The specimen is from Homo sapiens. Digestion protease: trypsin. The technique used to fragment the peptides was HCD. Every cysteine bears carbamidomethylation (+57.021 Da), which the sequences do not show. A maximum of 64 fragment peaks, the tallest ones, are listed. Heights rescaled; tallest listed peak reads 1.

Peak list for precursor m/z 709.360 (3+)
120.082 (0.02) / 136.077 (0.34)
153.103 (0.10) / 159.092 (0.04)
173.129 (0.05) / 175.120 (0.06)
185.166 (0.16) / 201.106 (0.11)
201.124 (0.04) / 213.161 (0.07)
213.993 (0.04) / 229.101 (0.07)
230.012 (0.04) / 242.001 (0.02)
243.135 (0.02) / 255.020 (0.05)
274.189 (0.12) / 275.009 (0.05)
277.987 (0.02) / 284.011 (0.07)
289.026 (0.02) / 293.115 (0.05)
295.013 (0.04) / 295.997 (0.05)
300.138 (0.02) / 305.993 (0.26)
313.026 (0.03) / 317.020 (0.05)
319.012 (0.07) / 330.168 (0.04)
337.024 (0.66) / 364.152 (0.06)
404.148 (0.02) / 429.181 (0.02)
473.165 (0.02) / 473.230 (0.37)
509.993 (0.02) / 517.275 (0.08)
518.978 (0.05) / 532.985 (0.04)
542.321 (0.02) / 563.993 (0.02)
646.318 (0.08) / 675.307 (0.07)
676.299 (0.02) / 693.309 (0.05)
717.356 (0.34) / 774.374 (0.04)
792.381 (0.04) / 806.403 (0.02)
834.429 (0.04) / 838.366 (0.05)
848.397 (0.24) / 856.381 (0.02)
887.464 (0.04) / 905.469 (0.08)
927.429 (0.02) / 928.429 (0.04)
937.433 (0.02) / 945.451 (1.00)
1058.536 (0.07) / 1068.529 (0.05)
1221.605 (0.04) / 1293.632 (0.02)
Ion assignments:
136.077: Imm-Y
173.129: internal IS-CO
175.120: y1
185.166: a2
201.106: internal PM-CO
201.124: internal IS
213.161: b2
229.101: internal PM
243.135: internal LE
274.189: y2
293.115: internal EY
300.138: internal PMA
330.168: internal SLE
364.152: internal YEA
429.181: internal PMAE
473.230: y8 2+
517.275: y4
542.321: b5
646.318: y5
717.356: y6
834.429: b7
848.397: y7
887.464: b8-H2O
905.469: b8
928.429: y8-NH3
945.451: y8
1058.536: y9
1068.529: b9
1221.605: y10
Best hit: VISLEYEAYLPMAENEVR (near certain)
Modified residues: none
Chemical formula: C95H148N22O31S
Calculated mass: 2125.0402 Da
Bonds covered: 12 of 17
Protein match: Molybdopterin synthase catalytic subunit (MOCS2, O96007)
Location: 87-104
Species: Homo sapiens
Precursor neutral mass: 2125.058 Da
Residues the ladder does not order: V1-I2, S3-E5, Y6-E7, N15-E16